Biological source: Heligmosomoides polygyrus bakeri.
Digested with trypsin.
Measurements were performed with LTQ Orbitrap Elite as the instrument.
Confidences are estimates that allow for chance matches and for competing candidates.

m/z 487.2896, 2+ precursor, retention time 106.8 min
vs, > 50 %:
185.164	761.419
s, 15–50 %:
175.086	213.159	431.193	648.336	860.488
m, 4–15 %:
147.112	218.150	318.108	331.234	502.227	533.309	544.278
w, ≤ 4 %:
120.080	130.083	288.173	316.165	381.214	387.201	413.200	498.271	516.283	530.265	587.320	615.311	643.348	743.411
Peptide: LVLDW(ox)IAK
How sure: 90%
Modified residues: oxidation on W5
Formula: C47H76N10O12
Precursor error: +0.2 ppm
Explained intensity: 92%
Cleavages seen: 7 of 7
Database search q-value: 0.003
Protein's organism: Heligmosomoides polygyrus
Observed mass: 972.565 Da
Order not shown by the fragments: none
Ion assignments: 147.112 y1 | 185.164 a2 | 213.159 b2 | 218.150 y2 | 288.173 int(W(ox)I-CO) | 316.165 int(W(ox)I) | 318.108 int(DW(ox)) | 331.234 y3 | 381.214 y6^2+ | 387.201 int(W(ox)IA) | 431.193 int(LDW(ox)) | 502.227 int(DW(ox)IA) | 516.283 y4-NH3 | 530.265 int(VLDW(ox)) | 533.309 y4 | 544.278 int(LDW(ox)I) | 643.348 b5 | 648.336 y5 | 743.411 y6-H2O | 761.419 y6 | 860.488 y7